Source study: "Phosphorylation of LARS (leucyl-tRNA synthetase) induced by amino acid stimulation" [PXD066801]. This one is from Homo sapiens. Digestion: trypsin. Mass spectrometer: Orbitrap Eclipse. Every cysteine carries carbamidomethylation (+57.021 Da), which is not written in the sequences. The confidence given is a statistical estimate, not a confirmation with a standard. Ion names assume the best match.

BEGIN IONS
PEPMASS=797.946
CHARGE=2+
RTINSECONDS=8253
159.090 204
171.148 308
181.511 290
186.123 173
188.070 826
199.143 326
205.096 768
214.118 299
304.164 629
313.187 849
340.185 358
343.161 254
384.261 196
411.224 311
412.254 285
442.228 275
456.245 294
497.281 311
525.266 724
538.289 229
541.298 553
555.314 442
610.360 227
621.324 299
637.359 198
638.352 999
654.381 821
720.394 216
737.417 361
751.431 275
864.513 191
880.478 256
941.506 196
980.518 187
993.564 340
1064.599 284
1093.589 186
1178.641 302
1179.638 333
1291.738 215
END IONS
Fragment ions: y1 (205.10); y2 (304.16); y8 (941.51); b2 (199.14); b3 (313.19); b4 (412.25); b5 (541.30); b6 (654.38); b7 (751.43); b8 (864.51); b9 (993.56); b10 (1064.60); b11 (1178.64); b12 (1291.74); b6-NH3 (637.36); a2 (171.15); a4 (384.26); internal VN-CO (186.12); internal VN (214.12); internal ELP (340.19); internal NVE (343.16); internal PIEA (411.22); internal VNVE (442.23); internal NVEL (456.25); internal PIEAN (525.27); internal PIEANL (638.35); immonium W (159.09); b11 M+1 (1179.64)
Call: VVNVELPIEANLVW
Estimated confidence: very high
Other possibilities: n/a
PTMs: none
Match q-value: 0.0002
Protein match: Heat shock protein 105 kDa (HSPH1, Q92598)
Location: 591-604
Taxon: Homo sapiens
Order taken from the database: none